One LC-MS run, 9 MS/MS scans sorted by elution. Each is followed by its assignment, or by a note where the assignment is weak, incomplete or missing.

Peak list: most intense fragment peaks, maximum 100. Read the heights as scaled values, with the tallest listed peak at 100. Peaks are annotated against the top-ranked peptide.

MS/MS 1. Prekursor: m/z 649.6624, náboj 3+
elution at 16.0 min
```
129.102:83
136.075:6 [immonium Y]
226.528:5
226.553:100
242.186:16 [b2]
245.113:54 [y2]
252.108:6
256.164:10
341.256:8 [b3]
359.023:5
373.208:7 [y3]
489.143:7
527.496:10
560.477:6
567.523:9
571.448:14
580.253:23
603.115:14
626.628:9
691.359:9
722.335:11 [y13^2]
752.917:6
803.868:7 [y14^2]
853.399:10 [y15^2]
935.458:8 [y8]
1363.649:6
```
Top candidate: LKVYAGENHPHEAQKPE
Confidence in the match: highly likely, 90%

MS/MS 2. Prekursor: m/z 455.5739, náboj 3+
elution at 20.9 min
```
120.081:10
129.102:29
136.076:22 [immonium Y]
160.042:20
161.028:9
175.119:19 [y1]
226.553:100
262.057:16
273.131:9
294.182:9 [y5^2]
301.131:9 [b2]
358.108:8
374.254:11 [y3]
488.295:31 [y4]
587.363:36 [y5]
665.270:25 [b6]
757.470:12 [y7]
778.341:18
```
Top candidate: HYSGYGLVNAKR
Confidence in the match: almost certain, 99%

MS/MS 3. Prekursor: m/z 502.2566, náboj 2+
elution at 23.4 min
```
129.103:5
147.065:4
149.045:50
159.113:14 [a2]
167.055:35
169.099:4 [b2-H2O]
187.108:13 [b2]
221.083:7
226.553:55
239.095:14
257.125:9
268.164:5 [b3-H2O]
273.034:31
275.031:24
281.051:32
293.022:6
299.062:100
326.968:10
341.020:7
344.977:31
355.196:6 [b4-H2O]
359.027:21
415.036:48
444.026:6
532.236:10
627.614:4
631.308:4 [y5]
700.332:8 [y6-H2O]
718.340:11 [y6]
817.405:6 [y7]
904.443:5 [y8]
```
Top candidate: VSVSETPER
Confidence in the match: highly likely, 90%

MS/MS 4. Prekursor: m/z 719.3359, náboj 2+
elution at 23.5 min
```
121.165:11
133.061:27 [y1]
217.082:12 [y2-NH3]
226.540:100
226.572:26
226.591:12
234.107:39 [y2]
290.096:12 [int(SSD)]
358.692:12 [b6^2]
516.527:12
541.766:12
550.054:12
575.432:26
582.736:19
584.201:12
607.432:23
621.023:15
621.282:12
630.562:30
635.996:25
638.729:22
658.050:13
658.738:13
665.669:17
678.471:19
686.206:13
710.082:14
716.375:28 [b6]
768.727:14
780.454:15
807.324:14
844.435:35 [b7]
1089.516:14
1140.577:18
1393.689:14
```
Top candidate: M[+15.9949]RELAVQASSDTN
Confidence in the match: highly likely, 90%

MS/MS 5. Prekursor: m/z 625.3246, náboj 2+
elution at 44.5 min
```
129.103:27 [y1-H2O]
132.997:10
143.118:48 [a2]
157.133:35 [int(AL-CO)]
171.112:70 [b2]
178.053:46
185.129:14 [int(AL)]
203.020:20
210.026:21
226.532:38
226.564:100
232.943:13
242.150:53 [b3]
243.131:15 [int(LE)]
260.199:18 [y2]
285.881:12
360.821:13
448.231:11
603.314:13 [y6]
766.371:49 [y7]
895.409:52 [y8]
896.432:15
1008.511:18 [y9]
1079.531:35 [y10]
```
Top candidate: VAALEYN[+0.9840]GGNIK
Confidence in the match: more likely than not, 65%
Competing matches: VAALEYNGGN[+0.9840]IK [less likely, 30%]
The peaks do not settle the modification site.

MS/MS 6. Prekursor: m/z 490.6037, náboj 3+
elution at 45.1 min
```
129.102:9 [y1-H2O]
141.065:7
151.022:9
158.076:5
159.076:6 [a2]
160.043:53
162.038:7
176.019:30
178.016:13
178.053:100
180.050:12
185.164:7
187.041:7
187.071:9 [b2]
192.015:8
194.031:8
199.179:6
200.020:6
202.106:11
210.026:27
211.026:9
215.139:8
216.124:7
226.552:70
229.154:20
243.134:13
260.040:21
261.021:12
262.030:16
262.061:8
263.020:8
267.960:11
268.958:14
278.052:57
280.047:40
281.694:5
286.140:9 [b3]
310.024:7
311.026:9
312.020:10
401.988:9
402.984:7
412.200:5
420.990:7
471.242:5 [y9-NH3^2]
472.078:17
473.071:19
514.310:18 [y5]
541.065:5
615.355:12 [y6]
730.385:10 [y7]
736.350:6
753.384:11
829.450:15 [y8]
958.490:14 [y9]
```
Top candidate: ADVILEVDTPGRGK
Confidence in the match: highly likely, 90%

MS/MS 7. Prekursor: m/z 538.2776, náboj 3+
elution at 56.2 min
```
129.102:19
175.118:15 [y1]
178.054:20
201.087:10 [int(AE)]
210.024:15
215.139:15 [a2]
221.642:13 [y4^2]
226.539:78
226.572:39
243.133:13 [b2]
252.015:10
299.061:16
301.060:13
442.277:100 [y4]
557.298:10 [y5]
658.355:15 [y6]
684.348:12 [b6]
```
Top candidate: ELIEQAAAETDPAVR
Confidence in the match: highly likely, 90%

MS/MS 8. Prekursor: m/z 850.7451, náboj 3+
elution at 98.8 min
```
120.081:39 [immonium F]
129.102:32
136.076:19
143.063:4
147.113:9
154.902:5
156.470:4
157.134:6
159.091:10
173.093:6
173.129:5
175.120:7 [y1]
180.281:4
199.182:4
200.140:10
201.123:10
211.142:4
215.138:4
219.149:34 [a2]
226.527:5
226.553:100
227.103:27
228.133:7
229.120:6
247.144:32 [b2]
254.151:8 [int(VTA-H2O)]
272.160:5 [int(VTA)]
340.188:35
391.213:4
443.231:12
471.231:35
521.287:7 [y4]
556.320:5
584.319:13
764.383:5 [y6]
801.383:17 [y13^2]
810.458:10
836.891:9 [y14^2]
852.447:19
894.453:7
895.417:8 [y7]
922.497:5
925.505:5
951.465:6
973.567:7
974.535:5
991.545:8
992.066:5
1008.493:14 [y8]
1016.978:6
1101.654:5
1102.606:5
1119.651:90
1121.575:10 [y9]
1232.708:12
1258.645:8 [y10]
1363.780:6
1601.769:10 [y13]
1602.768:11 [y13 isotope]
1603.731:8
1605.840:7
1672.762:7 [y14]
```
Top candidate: VFVTAMDIAPMDHLLMQDAFQR as its M+1 isotope
Confidence in the match: highly likely, 90%

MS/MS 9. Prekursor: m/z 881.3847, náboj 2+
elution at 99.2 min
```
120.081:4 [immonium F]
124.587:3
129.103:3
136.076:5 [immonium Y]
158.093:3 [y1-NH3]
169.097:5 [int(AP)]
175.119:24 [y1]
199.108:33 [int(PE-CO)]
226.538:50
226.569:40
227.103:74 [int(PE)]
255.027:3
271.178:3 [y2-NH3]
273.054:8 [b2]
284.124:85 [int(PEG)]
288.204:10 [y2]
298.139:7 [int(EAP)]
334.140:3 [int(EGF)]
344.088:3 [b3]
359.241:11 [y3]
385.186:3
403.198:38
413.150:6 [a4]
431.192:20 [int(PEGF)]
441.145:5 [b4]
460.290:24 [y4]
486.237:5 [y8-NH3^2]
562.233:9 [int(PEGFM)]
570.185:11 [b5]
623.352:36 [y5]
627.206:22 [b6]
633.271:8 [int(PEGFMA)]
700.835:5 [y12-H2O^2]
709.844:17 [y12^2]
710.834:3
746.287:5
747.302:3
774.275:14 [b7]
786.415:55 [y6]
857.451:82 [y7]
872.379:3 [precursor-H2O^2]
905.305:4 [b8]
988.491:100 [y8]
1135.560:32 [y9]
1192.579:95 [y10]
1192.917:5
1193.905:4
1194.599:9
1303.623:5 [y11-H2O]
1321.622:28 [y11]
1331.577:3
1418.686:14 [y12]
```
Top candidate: C[+39.9949]EAPEGFMAYYTALR
Confidence in the match: more likely than not, 75%

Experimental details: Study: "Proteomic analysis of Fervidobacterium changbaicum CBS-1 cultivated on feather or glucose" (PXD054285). Species of origin: Fervidobacterium changbaicum. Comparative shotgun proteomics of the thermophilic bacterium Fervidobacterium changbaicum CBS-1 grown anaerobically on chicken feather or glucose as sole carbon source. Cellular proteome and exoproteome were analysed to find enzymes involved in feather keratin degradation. Sample conditions: strain: CBS-1; genome: CP026721. The peptides result from digestion with trypsin. Instrument of acquisition: Orbitrap Exploris 480.